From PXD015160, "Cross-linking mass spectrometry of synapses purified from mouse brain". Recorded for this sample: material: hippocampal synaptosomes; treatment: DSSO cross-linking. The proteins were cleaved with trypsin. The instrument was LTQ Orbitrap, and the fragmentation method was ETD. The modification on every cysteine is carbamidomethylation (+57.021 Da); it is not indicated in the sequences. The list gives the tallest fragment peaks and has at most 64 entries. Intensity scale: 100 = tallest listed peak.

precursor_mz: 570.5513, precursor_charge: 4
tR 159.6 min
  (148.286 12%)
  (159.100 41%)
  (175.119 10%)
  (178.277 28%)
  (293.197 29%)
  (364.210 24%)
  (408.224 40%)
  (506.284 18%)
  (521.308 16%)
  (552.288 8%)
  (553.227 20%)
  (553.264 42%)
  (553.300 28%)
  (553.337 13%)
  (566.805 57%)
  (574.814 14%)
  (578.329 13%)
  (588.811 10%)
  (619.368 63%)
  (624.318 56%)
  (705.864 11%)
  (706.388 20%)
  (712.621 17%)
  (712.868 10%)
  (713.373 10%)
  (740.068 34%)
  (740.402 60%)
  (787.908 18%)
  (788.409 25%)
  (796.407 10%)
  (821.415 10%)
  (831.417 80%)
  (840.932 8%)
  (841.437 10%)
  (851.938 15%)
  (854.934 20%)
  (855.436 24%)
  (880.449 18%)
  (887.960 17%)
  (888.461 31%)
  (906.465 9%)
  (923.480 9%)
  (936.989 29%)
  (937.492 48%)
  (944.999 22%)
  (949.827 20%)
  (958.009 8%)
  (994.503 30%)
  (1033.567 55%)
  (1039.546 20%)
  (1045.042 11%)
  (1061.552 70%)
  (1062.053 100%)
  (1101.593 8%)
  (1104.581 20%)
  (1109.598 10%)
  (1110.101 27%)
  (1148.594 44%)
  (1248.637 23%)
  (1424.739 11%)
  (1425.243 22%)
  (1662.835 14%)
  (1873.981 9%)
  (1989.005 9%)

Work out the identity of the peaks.
y1+ 175.119
z1+ 159.100
z4+ 506.284
z5+ 619.368
z10++ 566.805
z11++ 624.318
z14++ 787.908
z15++ 851.938
z16++ 880.449
z17++ 936.989
z18++ 994.503
c2+ 293.197
c3+ 408.224
c4+ 521.308
c5+ 578.329
c6+ 706.388
c7+ 821.415
c9+ 1033.567
c10+ 1148.594
c15++ 831.417
c16++ 887.960
c17++ 923.480
c19++ 1061.552
z11+H+ 1248.637
z17+H+ 1873.981
z18+H+ 1989.005
z14++ M+1 788.409
c16++ M+1 888.461
z17++ M+1 937.492
c19++ M+1 1062.053

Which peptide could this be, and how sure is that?
KFDLGQDVIDFTGHALALYR (confidence 99%)

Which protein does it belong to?
Rab GDP dissociation inhibitor alpha (Gdi1, P50396), residues 174 to 193.

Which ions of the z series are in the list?
z1, z4, z5, z10, z11, z14, z15, z16, z17 and z18.

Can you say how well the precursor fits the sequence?
Taking 570.5509 as the calculated m/z, the error equals +0.6 ppm.